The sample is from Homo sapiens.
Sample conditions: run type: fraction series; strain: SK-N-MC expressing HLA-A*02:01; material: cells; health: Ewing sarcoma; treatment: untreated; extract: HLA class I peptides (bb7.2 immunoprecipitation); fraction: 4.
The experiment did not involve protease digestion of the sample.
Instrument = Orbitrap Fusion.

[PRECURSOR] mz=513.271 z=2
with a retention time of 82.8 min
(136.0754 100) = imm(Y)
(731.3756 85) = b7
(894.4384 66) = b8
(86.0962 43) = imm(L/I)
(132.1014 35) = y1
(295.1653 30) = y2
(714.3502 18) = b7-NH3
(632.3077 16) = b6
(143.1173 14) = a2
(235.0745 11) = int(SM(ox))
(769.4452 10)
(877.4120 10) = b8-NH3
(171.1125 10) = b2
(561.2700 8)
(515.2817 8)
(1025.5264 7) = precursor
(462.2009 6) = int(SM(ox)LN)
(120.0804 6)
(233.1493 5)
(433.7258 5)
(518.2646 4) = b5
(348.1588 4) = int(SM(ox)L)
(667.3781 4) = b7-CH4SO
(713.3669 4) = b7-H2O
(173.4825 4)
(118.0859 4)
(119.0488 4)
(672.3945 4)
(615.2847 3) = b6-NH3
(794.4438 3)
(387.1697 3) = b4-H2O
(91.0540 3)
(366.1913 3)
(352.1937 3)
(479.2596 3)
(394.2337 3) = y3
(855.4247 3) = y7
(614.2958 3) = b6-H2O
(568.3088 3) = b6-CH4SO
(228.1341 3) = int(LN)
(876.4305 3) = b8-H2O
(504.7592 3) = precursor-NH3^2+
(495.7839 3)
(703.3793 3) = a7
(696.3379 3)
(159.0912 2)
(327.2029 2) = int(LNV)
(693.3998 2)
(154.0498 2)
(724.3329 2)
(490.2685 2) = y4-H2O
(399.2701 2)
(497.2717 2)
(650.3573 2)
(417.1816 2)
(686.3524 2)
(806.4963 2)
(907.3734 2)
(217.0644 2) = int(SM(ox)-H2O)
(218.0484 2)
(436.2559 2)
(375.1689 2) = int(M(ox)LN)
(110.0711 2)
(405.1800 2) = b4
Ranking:
  AVSM(ox)LNVYL 99%
Modified residues: oxidation on M4 | Calculated mass: 1024.5263 Da | Matched intensity: 82% | Protein match: Cytochrome c oxidase subunit 6A1, mitochondrial (COX6A1, P12074) | Taxon: Homo sapiens | Order not shown by the fragments: A1-V2, S3-M4